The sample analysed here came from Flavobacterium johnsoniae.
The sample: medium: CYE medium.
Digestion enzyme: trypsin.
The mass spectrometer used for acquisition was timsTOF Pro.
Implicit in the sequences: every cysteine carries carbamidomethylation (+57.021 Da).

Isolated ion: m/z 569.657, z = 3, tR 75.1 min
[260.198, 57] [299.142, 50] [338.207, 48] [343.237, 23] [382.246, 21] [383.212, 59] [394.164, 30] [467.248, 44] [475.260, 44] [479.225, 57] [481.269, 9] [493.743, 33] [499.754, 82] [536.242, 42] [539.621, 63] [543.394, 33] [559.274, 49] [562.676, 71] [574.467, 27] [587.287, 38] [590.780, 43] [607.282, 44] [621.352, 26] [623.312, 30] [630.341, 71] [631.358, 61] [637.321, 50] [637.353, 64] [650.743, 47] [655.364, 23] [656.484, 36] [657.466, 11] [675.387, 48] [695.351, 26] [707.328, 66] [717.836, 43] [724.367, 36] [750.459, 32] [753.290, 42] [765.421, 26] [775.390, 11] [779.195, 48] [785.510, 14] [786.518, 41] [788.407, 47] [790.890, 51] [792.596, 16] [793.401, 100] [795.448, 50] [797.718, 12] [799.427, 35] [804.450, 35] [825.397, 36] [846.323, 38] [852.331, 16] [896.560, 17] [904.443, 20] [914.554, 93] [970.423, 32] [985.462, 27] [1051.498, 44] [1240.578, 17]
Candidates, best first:
- VAKETTYEEILAVLK [very strong]
Chemical formula: C78H131N17O25 | Calculated mass: 1705.9502 Da | Explained intensity: 28%
Annotated peaks: y2 260.20 | internal-TYE 394.16 | y5 543.39 | b6 630.34 | y11-H2O(2+) 631.36 | y6 656.48 | a7 765.42 | b7-H2O 775.39 | y7 785.51 | b7 793.40 | y14-H2O(2+) 795.45 | y14(2+) 804.45 | y8-H2O 896.56 | b8-H2O 904.44 | y8 914.55 | b9 1051.50